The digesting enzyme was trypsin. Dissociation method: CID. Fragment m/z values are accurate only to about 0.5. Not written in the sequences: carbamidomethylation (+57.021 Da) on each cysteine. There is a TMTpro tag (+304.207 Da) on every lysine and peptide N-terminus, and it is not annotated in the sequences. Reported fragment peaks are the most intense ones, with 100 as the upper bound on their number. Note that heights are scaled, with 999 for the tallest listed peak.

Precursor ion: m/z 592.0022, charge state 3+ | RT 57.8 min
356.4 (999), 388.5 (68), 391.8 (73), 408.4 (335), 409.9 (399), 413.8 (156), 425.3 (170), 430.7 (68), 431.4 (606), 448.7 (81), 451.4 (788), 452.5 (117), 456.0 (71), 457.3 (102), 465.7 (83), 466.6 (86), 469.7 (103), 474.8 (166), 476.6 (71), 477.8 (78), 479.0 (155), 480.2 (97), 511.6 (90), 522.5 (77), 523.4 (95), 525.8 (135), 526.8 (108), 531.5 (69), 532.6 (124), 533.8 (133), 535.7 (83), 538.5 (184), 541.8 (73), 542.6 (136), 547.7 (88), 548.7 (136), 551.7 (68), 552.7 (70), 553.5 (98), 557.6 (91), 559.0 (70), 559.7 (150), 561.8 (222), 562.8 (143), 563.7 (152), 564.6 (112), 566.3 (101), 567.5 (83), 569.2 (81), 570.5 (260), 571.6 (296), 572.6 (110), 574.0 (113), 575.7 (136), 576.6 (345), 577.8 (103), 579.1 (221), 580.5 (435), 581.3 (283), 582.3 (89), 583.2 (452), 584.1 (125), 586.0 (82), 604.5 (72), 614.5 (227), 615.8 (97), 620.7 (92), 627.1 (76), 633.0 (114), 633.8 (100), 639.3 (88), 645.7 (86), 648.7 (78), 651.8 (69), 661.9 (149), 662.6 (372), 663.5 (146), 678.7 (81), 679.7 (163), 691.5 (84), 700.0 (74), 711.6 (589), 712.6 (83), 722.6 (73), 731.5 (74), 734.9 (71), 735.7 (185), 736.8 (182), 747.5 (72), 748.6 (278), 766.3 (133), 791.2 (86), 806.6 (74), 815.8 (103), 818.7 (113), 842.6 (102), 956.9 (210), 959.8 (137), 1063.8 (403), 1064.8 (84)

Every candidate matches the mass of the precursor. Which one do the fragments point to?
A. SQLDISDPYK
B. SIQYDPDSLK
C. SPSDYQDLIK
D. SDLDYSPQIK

A - SQLDISDPYK. Number of matched b and y ions: 12 for A, 8 for B, 6 for C and 7 for D.

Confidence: firm
Explained peaks: 356.4 [y3++] | 451.4 [y1] | 431.4 [b5++] | 711.6 [y3] | 1063.8 [b7] | 662.6 [b9++] | 571.6 [y7++] | 748.6 [b4] | 614.5 [y2] | 532.6 [b7++] | 452.5 [y1 iso1] | 1064.8 [b7 iso1] | 712.6 [y3 iso1] | 731.5 [b4-NH3]